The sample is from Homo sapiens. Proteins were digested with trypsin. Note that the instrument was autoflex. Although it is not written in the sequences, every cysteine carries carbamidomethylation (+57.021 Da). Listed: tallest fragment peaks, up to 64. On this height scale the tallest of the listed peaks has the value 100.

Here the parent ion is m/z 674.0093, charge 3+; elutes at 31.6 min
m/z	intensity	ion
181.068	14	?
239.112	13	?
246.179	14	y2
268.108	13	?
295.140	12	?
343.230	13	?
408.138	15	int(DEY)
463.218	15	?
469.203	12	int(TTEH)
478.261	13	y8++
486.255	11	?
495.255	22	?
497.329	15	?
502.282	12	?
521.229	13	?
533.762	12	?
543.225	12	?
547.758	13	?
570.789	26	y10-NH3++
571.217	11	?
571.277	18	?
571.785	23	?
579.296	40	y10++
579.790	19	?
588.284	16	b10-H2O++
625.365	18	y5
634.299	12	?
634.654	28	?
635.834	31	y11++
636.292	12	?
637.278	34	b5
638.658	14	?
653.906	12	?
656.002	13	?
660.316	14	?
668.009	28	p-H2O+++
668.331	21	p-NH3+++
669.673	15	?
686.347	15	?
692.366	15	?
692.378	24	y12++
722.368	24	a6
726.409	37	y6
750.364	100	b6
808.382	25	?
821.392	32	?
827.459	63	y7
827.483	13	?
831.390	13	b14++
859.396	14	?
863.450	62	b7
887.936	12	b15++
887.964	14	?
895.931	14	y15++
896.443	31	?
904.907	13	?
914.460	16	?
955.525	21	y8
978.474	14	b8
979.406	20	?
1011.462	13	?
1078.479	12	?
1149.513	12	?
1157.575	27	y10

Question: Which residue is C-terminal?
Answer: Lysine, K.

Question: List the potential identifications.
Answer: TKDEYLIN(deam)SQTTEHIVK
Reliability: probable

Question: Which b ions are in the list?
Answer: b5, b6, b7, b8, b14 and b15.

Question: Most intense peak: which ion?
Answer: m/z 750.364 is identified as b6, representing the first 6 residues (TKDEYL), charge 1+.